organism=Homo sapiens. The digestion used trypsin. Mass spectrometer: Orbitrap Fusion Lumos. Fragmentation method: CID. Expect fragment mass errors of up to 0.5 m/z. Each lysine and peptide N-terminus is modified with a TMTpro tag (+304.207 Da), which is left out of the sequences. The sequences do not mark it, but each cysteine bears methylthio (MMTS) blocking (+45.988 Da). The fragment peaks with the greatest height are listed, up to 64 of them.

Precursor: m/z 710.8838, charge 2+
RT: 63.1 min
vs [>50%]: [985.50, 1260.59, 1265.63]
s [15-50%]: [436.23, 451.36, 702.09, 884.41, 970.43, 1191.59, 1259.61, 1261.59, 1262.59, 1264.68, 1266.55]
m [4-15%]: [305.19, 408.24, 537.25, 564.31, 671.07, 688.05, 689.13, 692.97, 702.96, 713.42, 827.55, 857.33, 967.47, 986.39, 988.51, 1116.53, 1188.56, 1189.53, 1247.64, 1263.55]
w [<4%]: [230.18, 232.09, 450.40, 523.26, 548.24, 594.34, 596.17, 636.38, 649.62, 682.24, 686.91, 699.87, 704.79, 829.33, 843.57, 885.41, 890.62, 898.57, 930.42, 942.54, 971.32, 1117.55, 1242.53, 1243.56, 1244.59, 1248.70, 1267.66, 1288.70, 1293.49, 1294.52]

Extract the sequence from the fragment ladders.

With m/z 710.8838 and charge 2+, the precursor has a neutral mass of 1419.753 Da.

y series, read from the C-terminus, starting from water plus a proton (19.018):
y1 451.36: +432.34 = K(+304.21)
y2 564.31: +112.95 = L/I
y3 713.42: +149.11 = C(+45.99)
y4 827.55: +114.13 = N
y5 884.41: +56.86 = G
y6 985.50: +101.09 = T
From the last y ion to the intact peptide (MH+): 435.26 = M with the terminal +304.21

Start at 1.007 (a proton) and follow the b series from the N-terminus:
b1 436.23: +435.22 = M with the terminal +304.21
b2 537.25: +101.02 = T
b3 594.34: +57.09 = G
b5 857.33: +262.99 = a gap, perhaps C(+45.99) + N
b6 970.43: +113.10 = L/I
Remaining mass between the last b ion and MH+ - H2O: 432.32 = K(+304.21)

Spectrum assigned to MTGNCLK (calc. 1419.753 Da). The mass differences alone cannot distinguish L from I.

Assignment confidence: 99%
Assignments: y(1) at 451.36, y(2) at 564.31, y(3) at 713.42, y(4) at 827.55, y(5) at 884.41, y(6) at 985.50, b(1) at 436.23, b(2) at 537.25, b(3) at 594.34, b(5) at 857.33, b(6) at 970.43, y(6)-H2O at 967.47, a(1) at 408.24, a(5) at 829.33, prec-H2O^2+ at 702.09, y(5) iso1 at 885.41, b(6) iso1 at 971.32, y(6) iso1 at 986.39